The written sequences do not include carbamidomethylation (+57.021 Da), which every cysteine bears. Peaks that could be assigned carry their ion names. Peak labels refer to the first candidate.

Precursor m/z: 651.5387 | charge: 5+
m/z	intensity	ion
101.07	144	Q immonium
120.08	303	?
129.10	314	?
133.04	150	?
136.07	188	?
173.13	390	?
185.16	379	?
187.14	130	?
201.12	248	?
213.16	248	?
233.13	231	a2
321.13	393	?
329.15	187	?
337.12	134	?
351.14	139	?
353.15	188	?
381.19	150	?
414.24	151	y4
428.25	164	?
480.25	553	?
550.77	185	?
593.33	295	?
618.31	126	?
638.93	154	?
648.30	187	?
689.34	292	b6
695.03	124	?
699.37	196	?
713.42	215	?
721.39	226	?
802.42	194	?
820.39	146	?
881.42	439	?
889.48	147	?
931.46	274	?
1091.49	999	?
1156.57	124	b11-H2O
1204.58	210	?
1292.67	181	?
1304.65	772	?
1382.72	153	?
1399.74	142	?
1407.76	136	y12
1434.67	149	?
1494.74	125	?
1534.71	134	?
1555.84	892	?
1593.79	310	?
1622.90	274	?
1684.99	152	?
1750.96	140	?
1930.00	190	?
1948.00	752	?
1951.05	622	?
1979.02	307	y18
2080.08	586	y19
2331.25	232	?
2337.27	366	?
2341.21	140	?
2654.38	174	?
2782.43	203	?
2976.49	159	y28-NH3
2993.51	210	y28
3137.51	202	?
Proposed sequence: M(+15.99)IQDGKGDVTITNDGATILKQM(+15.99)QVLHPAAR
Match confidence: low
Not ruled out: M(+15.99)QSTSNHLWLLSDILGQGATANVFRGRHK - very low
Neutral mass: 3252.657 Da

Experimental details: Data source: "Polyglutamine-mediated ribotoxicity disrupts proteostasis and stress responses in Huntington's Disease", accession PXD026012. The study covers Homo sapiens and Mus musculus. Sample details: method: HCD, Orbitrap MS/MS peak list (MaxQuant). Enzymatic digestion was performed using trypsin. Fragment m/z values are singly charged equivalents where a charge could be assigned, and as recorded otherwise.